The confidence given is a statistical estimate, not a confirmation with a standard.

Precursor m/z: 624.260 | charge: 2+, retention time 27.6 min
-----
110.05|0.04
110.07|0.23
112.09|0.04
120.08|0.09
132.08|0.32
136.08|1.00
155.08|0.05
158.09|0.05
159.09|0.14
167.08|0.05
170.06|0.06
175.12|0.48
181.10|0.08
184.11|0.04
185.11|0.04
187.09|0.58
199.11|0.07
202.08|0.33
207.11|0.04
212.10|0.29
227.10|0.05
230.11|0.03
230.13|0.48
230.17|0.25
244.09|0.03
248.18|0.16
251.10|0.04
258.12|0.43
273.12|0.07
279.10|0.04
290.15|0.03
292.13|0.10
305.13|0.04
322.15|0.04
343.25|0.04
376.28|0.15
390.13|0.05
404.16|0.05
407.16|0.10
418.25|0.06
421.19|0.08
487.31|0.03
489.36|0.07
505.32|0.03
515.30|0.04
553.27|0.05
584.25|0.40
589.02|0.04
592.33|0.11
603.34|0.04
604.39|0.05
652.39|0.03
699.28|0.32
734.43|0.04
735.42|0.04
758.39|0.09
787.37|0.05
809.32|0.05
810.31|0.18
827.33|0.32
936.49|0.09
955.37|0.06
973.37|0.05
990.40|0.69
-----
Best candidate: AWYQDYMDR, 0.99
Calculated monoisotopic mass: 1246.5077 Da
Intensity explained: 56%
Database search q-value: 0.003
Precursor neutral mass: 1246.505 Da
Identified fragments: 112.09 [imm R-NH3] | 136.08 [imm Y] | 158.09 [y1-NH3] | 159.09 [imm W] | 175.12 [y1] | 230.13 [a2] | 244.09 [int QD] | 251.10 [int DY-CO] | 258.12 [b2] | 273.12 [y2-NH3] | 279.10 [int DY] | 290.15 [y2] | 292.13 [int YQ] | 404.16 [y3-NH3] | 407.16 [int YQD] | 421.19 [b3] | 584.25 [y4] | 699.28 [y5] | 809.32 [b6-H2O] | 810.31 [b6-NH3] | 827.33 [b6] | 973.37 [y7-NH3] | 990.40 [y7]

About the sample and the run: Biological source: Chryseobacterium sp. P567. Experimental condition: strain: WX1; material: cells; time: 24 h; medium: doxycycline degradation medium. The protease here was trypsin. Acquisition: HCD on Orbitrap Exploris 480.